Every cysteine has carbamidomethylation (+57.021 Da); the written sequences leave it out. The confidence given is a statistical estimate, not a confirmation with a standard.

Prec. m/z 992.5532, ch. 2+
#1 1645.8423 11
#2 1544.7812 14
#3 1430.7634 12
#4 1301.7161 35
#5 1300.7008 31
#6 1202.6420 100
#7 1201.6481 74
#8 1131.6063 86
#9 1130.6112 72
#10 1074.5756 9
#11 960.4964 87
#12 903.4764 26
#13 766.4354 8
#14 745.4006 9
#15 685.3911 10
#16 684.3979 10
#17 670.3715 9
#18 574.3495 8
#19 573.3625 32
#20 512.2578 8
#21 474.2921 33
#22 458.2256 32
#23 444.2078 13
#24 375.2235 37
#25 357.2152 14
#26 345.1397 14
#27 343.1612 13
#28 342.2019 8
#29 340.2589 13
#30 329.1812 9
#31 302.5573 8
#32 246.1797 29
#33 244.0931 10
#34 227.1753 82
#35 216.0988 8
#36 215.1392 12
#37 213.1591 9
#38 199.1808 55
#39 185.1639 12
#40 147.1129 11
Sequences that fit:
* LILTNEVAGLGSAGDVVEVK | very high, 99%
Mods: none | Molecular formula: C87H150N22O30 | Calculated mass: 1983.0888 Da | Backbone bonds with an ion: 13 of 19 | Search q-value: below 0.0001 | Measured neutral mass: 1983.092 Da
Fragment ions: y13 isotope 1202.6420, y10 960.4964, y12 isotope 1131.6063, b2 227.1753, y13 1201.6481, y12 1130.6112, a2 199.1808, y3 375.2235, y4 474.2921, int. LTNE 458.2256, y5 573.3625, y14 1300.7008, y2 246.1797, y9 903.4764, y3-H2O 357.2152, int. TNE 345.1397, b3 340.2589, int. NEV 343.1612, int. TNEV 444.2078, int. LT 215.1392, y1 147.1129, b6 684.3979, int. NE 244.0931, y6-H2O 670.3715, int. LTN 329.1812, y7 745.4006, b7-NH3 766.4354, int. TN 216.0988

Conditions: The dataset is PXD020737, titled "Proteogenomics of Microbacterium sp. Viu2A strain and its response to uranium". Derived from Microbacterium sp. The sample: strain: Viu2A. Protein digestion was performed with trypsin. The instrument was Q Exactive HF.